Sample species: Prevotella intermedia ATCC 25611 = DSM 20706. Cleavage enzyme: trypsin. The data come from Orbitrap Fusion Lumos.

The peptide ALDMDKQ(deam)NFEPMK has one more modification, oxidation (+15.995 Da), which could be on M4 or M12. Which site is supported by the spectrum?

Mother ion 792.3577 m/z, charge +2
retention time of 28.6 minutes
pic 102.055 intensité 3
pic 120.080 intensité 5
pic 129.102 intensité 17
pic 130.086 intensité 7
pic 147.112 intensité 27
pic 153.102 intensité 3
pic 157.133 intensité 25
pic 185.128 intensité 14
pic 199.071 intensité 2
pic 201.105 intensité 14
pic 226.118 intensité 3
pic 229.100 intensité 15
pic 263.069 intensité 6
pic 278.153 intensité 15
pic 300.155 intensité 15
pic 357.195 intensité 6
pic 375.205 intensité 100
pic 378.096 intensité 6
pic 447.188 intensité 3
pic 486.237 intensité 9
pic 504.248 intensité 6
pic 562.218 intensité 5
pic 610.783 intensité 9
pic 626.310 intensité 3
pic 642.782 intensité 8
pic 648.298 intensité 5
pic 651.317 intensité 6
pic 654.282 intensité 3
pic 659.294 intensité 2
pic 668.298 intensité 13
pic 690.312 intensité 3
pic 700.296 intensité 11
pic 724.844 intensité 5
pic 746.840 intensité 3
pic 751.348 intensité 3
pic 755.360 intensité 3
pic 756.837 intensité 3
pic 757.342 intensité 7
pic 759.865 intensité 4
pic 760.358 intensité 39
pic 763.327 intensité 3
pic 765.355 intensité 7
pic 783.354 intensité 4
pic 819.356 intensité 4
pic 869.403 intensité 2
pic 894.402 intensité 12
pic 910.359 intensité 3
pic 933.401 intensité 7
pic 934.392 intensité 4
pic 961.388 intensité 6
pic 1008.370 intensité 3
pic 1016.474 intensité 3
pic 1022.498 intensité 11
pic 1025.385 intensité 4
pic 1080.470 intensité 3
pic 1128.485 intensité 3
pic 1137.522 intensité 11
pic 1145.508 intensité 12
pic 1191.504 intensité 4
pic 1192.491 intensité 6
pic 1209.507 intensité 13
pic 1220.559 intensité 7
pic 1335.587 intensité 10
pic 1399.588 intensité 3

The position is M4, as in ALDM(ox)DKQ(deam)NFEPMK. Putting the modification on M4 matches y2 at 278.153, y3 at 375.205 and b10 at 1209.507; putting it on M12 does not.

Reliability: confident
Fragment assignments:
375.205 → y3
760.358 → prec-CH4SO(2+)
147.112 → y1
157.133 → a2
129.102 → y1-H2O
300.155 → b3
278.153 → y2
229.100 → int(PM)
185.128 → b2
201.105 → int(PM-CO)
668.298 → y11-CH4SO(2+)
1209.507 → b10
894.402 → y7
1145.508 → b10-CH4SO
1137.522 → y9
1022.498 → y8
700.296 → y11(2+)
1335.587 → y11-CH4SO
486.237 → y4-H2O
610.783 → y10-CH4SO(2+)
642.782 → y10(2+)
1220.559 → y10-CH4SO
765.355 → y6
130.086 → y1-NH3
933.401 → b8
357.195 → y3-H2O
1192.491 → b10-NH3
263.069 → int(DM(ox))
378.096 → int(DM(ox)D)
651.317 → y5
504.248 → y4
120.080 → imm. F
562.218 → b5
724.844 → y12-CH4SO(2+)
819.356 → b7
783.354 → prec-H2O(2+)
1191.504 → b10-H2O
755.360 → b7-CH4SO
690.312 → b6
1080.470 → b9
626.310 → b6-CH4SO
447.188 → b4
1399.588 → y11
756.837 → y12(2+)
102.055 → imm. E
869.403 → b8-CH4SO